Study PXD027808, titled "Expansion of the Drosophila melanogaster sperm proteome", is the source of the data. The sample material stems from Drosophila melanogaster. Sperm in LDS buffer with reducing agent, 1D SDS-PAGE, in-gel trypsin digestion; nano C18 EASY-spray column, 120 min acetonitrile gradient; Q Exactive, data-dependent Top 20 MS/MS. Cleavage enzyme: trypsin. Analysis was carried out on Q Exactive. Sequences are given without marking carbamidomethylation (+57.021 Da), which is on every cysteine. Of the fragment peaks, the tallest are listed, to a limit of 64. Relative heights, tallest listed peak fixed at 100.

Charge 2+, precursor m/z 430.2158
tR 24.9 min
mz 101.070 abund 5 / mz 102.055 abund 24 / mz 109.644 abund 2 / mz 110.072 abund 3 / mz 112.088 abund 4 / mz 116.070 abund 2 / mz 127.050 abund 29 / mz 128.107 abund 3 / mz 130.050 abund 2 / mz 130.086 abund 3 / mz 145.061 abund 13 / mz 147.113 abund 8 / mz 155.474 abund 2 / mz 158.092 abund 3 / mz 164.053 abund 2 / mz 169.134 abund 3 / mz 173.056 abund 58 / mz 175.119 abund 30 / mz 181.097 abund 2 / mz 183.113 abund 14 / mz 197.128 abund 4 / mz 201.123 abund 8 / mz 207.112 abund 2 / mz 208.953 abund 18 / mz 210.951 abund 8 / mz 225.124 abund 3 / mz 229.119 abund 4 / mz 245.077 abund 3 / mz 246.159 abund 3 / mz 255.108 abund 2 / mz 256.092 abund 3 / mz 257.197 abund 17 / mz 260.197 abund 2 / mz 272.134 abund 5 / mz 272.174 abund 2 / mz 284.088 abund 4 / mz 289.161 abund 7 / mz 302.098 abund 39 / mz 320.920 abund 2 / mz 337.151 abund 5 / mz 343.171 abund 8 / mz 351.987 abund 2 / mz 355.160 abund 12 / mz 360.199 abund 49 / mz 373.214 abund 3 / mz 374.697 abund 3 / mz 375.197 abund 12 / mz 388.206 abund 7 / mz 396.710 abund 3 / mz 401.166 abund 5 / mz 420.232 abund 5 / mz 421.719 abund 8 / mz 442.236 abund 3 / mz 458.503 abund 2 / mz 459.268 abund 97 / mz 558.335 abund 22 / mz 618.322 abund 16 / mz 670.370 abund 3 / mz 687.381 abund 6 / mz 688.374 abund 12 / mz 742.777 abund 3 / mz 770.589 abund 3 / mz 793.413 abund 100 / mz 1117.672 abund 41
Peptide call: GDEVVANR (secure, 99%)
Mods: none
Chemical formula: C34H58N12O14
Calculated mass: 858.4195 Da
Source protein: Terribly reduced optic lobes, isoform BD (trol, A0ACD4DAU3)
Location: 2192-2199
Order taken from the database: G1-D2
Fragment matches:
mz,ion
102.055,immonium E
112.088,immonium R-NH3
145.061,a2
158.092,y1-NH3
173.056,b2
175.119,y1
201.123,int(EV-CO)
229.119,int(EV)
245.077,int(DE)
272.134,y2-NH3
284.088,b3-H2O
289.161,y2
302.098,b3
343.171,y3-NH3
360.199,y3
401.166,b4
442.236,y4-NH3
459.268,y4
558.335,y5
687.381,y6